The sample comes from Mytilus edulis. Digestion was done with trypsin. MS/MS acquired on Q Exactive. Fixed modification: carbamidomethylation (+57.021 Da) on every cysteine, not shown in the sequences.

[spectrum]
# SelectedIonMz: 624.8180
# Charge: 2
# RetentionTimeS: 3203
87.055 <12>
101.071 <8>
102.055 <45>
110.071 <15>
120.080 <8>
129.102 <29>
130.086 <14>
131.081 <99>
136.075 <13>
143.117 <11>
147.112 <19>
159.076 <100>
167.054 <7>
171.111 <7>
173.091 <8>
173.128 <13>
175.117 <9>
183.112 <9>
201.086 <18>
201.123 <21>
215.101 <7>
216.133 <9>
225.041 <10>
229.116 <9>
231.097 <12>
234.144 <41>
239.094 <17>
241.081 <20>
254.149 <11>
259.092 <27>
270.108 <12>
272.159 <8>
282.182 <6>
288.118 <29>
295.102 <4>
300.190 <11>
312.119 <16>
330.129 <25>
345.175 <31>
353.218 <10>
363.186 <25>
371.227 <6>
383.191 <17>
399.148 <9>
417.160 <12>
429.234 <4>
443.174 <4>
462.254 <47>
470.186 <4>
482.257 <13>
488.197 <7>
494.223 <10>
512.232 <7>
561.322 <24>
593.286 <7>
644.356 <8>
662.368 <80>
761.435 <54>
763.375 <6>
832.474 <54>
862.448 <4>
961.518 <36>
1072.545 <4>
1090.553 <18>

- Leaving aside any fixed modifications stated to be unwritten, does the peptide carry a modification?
  Modifications to report: none.

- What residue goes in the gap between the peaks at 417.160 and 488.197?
  A difference of 71.037 is observed; it matches alanine (A), residue mass 71.037.

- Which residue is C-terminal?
  K = lysine.

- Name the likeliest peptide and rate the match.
  SAEEAVTVVESK (very high, 99%)

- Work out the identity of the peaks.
  * 102.055 = Imm-E
* 129.102 = y1-H2O
* 130.086 = y1-NH3
* 131.081 = a2
* 143.117 = internal AV-CO
* 147.112 = y1
* 159.076 = b2
* 171.111 = internal AV
* 173.091 = internal AE-CO
* 173.128 = internal VT-CO
* 183.112 = internal VT-H2O
* 201.086 = internal AE
* 201.123 = internal VT
* 216.133 = y2-H2O
* 229.116 = internal VE
* 231.097 = internal EE-CO
* 234.144 = y2
* 241.081 = internal EE-H2O
* 254.149 = internal AVT-H2O
* 259.092 = internal EE
* 270.108 = b3-H2O
* 272.159 = internal AVT
* 282.182 = internal VTV-H2O
* 288.118 = b3
* 300.190 = internal VTV
* 312.119 = internal AEE-H2O
* 330.129 = internal AEE
* 345.175 = y3-H2O
* 363.186 = y3
* 371.227 = internal AVTV
* 399.148 = b4-H2O
* 417.160 = b4
* 429.234 = internal TVVE
* 462.254 = y4
* 470.186 = b5-H2O
* 488.197 = b5
* 561.322 = y5
* 644.356 = y6-H2O
* 662.368 = y6
* 761.435 = y7
* 832.474 = y8
* 961.518 = y9
* 1072.545 = y10-H2O
* 1090.553 = y10

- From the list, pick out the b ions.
  b2, b3, b4 and b5.

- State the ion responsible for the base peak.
  Ion: b2. m/z: 159.076. Corresponds to the first 2 residues (SA), charge 1+.

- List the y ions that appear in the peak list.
  y1, y2, y3, y4, y5, y6, y7, y8, y9 and y10.

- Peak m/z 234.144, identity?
  m/z 234.144 is labelled y2, which refers to the last 2 residues (SK), charge 1+.